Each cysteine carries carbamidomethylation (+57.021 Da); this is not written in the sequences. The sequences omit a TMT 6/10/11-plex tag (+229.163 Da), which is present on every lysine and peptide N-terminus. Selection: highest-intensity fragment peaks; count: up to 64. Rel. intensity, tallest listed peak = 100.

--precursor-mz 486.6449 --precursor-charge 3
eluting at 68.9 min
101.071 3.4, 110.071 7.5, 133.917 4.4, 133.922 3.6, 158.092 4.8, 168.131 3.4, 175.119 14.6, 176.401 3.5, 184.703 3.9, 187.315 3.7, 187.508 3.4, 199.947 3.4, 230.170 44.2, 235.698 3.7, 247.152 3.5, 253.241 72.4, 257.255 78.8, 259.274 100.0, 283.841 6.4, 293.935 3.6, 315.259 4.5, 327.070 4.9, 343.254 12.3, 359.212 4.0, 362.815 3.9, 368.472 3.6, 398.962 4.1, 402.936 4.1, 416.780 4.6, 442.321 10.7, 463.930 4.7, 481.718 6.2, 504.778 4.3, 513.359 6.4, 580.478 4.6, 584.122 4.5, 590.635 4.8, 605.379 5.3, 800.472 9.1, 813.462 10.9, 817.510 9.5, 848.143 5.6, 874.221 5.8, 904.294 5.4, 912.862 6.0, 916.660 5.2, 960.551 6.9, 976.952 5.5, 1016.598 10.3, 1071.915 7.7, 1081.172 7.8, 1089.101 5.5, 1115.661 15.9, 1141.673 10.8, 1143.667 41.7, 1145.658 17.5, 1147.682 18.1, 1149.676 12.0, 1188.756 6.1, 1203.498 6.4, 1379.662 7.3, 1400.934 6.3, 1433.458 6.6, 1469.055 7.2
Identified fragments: 101.071 immonium Q | 158.092 y1-NH3 | 175.119 y1 | 230.170 cleaved tag | 315.259 a1 | 343.254 b1 | 442.321 b2 | 513.359 b3 | 800.472 y5-NH3 | 813.462 b6 | 817.510 y5 | 1016.598 y7 | 1115.661 y8
Peptide: IVAQGDKIR
How sure: 90%
Share of listed intensity explained: 22%; Backbone bonds with an ion: 6 of 8; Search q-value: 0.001; Species: Mytilus galloprovincialis; Measured neutral mass: 1456.913 Da

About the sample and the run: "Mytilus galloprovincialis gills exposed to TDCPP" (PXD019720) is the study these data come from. The sample is from Mytilus galloprovincialis. Sample conditions: run type: fraction series; material: gills; mixed conditions: control, solvent control (acetone) and TDCPP 10 µg/L at 7 and 28 days; extract: high pH reversed-phase peptide fraction; fraction: fraction 6. For digestion, trypsin was used. The peptides were measured on LTQ Orbitrap Elite.